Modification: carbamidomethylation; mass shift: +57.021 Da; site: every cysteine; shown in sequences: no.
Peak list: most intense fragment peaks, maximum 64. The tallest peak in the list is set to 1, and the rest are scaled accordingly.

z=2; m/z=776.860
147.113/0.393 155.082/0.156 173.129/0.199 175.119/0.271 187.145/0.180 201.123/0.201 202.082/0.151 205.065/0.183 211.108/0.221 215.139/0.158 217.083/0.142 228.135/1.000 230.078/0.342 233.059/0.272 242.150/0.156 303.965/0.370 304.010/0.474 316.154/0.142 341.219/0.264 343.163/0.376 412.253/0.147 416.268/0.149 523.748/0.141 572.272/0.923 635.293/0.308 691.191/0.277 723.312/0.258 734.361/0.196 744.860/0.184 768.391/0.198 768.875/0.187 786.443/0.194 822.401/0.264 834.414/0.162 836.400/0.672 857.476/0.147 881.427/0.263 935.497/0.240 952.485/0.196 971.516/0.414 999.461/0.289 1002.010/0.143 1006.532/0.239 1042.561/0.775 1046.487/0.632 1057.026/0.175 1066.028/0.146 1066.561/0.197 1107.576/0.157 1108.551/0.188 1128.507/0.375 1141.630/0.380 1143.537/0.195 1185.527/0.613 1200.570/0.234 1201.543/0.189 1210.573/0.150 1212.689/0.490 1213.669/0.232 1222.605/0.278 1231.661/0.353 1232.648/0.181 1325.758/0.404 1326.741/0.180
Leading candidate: NDLEEAFVHFM(+15.99)GK 0.99
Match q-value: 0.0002
Protein match: ADP-dependent glucokinase (ADPGK, A2VE47)
Location: 113-125
Species: Bos taurus
Precursor neutral mass: 1551.705 Da
Residues the ladder does not order: N1-D2, H9-G12
Fragment annotation:
| m/z | ion |
|---|---|
| 147.11 | y1 |
| 202.08 | a2 |
| 230.08 | b2 |
| 343.16 | b3 |
| 635.29 | y5 |
| 734.36 | y6 |
| 744.86 | precursor-CH4SO^2 |
| 881.43 | y7 |
| 952.49 | y8 |
| 1185.53 | b10-NH3 |
| 1210.57 | y10 |

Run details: The sample is from Bos taurus. Sample conditions: material: testes parenchyma. Proteolysis was carried out with trypsin. Tandem mass spectra were obtained on Q Exactive by means of HCD fragmentation.